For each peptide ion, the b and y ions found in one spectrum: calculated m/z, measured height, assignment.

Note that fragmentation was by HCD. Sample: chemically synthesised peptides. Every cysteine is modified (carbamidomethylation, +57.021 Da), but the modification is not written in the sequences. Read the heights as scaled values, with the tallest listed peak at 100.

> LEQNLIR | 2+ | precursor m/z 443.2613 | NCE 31
m/z=175.119, I=24 = y1
m/z=243.134, I=18 = b2
m/z=288.203, I=15 = y2
m/z=371.193, I=2 = b3
m/z=401.287, I=10 = y3
m/z=485.235, I=2 = b4
m/z=515.330, I=32 = y4
m/z=598.320, I=1 = b5
m/z=643.389, I=100 = y5
m/z=772.431, I=54 = y6

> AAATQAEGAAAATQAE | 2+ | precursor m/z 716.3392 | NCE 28
m/z=143.081, I=25 = b2
m/z=148.060, I=47 = y1
m/z=214.119, I=27 = b3
m/z=219.098, I=100 = y2
m/z=315.166, I=30 = b4
m/z=347.156, I=34 = y3
m/z=443.225, I=62 = b5
m/z=448.204, I=37 = y4
m/z=514.262, I=41 = b6
m/z=519.241, I=16 = y5
m/z=590.278, I=17 = y6
m/z=643.305, I=36 = b7
m/z=661.315, I=13 = y7
m/z=700.326, I=25 = b8
m/z=771.363, I=55 = b9
m/z=789.374, I=9 = y9
m/z=842.400, I=61 = b10
m/z=913.437, I=45 = b11
m/z=918.416, I=5 = y10
m/z=984.474, I=26 = b12
m/z=989.453, I=4 = y11
m/z=1085.522, I=8 = b13
m/z=1213.581, I=2 = b14

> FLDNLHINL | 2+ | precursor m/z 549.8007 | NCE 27
m/z=132.102, I=4 = y1
m/z=246.145, I=7 = y2
m/z=261.160, I=30 = b2
m/z=359.229, I=2 = y3
m/z=376.187, I=6 = b3
m/z=476.267, I=3 = y8 2+
m/z=484.253, I=5 = b8 2+
m/z=490.230, I=2 = b4
m/z=496.288, I=14 = y4
m/z=603.314, I=2 = b5
m/z=609.372, I=4 = y5
m/z=723.415, I=12 = y6
m/z=740.373, I=9 = b6
m/z=838.442, I=100 = y7
m/z=853.457, I=6 = b7
m/z=951.526, I=27 = y8
m/z=967.500, I=5 = b8

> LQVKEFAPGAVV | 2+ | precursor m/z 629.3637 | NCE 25
m/z=118.086, I=8 = y1
m/z=217.155, I=44 = y2
m/z=242.150, I=25 = b2
m/z=341.218, I=6 = b3
m/z=442.266, I=55 = y5
m/z=457.261, I=4 = b8 2+
m/z=485.771, I=25 = b9 2+
m/z=513.303, I=11 = y6
m/z=521.290, I=100 = b10 2+
m/z=570.824, I=24 = b11 2+
m/z=745.424, I=8 = b6
m/z=816.461, I=55 = b7
m/z=913.514, I=4 = b8
m/z=917.509, I=6 = y9
m/z=970.536, I=8 = b9
m/z=1016.578, I=12 = y10
m/z=1041.573, I=87 = b10
m/z=1140.641, I=7 = b11

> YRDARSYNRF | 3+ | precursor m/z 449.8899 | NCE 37
m/z=166.086, I=7 = y1
m/z=218.103, I=2 = b3 2+
m/z=320.172, I=17 = b2
m/z=322.187, I=4 = y2
m/z=331.672, I=13 = b5 2+
m/z=375.188, I=16 = b6 2+
m/z=421.717, I=2 = y6 2+
m/z=435.199, I=100 = b3
m/z=456.720, I=6 = b7 2+
m/z=457.236, I=95 = y7 2+
m/z=506.236, I=13 = b4
m/z=513.741, I=15 = b8 2+
m/z=514.749, I=21 = y8 2+
m/z=599.294, I=16 = y4
m/z=686.326, I=29 = y5
m/z=749.369, I=1 = b6

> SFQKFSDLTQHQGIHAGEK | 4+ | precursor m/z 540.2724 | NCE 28
m/z=147.113, I=36 = y1
m/z=235.108, I=36 = b2
m/z=271.140, I=18 = y5 2+
m/z=333.177, I=9 = y3
m/z=363.166, I=9 = b3
m/z=402.539, I=27 = y11 3+
m/z=404.214, I=27 = y4
m/z=420.698, I=9 = b7 2+
m/z=440.234, I=36 = y12 3+
m/z=488.752, I=64 = y9 2+
m/z=539.939, I=100 = b14 3+
m/z=541.273, I=18 = y5
m/z=552.781, I=18 = y10 2+
m/z=556.609, I=18 = y15 3+
m/z=599.308, I=55 = y16 3+
m/z=603.305, I=64 = y11 2+
m/z=638.330, I=18 = b5
m/z=641.994, I=36 = y17 3+
m/z=659.847, I=36 = y12 2+
m/z=660.323, I=18 = b11 2+
m/z=671.326, I=36 = b18 3+
m/z=691.017, I=18 = y18 3+
m/z=711.378, I=18 = y7
m/z=717.360, I=36 = y13 2+
m/z=752.863, I=18 = b13 2+
m/z=760.876, I=36 = y14 2+
m/z=809.405, I=9 = b14 2+
m/z=834.410, I=36 = y15 2+
m/z=839.437, I=9 = y8
m/z=840.389, I=45 = b7
m/z=953.473, I=9 = b8

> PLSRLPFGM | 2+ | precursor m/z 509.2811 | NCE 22
m/z=150.058, I=13 = y1
m/z=207.080, I=14 = y2
m/z=211.144, I=34 = b2
m/z=406.245, I=35 = b7 2+
m/z=434.756, I=17 = b8 2+
m/z=451.201, I=26 = y4
m/z=454.277, I=7 = b4
m/z=567.361, I=23 = b5
m/z=720.386, I=4 = y6
m/z=807.418, I=100 = y7
m/z=811.482, I=22 = b7
m/z=868.504, I=20 = b8
m/z=920.502, I=26 = y8